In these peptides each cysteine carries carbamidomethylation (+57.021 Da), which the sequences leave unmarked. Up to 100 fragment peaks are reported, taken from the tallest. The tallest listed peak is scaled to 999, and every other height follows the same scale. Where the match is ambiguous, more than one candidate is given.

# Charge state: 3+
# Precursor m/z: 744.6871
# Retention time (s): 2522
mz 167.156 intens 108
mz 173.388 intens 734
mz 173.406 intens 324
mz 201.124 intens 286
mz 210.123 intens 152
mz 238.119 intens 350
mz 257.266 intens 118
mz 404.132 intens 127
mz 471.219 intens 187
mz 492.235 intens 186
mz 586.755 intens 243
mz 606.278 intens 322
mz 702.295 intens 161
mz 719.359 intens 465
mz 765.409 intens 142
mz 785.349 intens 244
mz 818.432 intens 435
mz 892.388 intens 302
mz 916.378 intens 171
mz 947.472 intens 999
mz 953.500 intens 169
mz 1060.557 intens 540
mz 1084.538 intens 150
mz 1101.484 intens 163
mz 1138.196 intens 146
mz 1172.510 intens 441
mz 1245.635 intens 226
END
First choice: DLGGGAGADAMANALEVINTDEK, probability 0.99
Modified residues: none
Formula: C91H150N26O37S
Calculated mass: 2231.0376 Da
Precursor mass error: +0.8 ppm
Share of listed intensity explained: 59%
Backbone bonds with an ion: 11 of 22
From protein: Succinate--CoA ligase [ADP-forming] subunit beta (sucC, A0A0D8FTE7)
Position in protein: 280-302
Order not fixed by the main ion series: D1-A6, G7-A10, T20-K23
Assigned peaks:
201.124: a2+
471.219: b6+
492.235: y4+
606.278: y5+
719.359: y6+
785.349: b10+
818.432: y7+
916.378: b11+
947.472: y8+
1060.557: y9+
1101.484: b13+
1172.510: b14+
1245.635: y11+

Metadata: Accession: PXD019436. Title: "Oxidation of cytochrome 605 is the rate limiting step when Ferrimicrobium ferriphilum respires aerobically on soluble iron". The sample was prepared from Ferrimicrobium acidiphilum DSM 19497. Conditions of this sample: run type: fraction series; strain: DSM 19497; material: cells; fraction: basic reverse phase fraction 08. The peptides result from digestion with trypsin. The peptide ions were fragmented by HCD; the mass spectrometer was Orbitrap Fusion.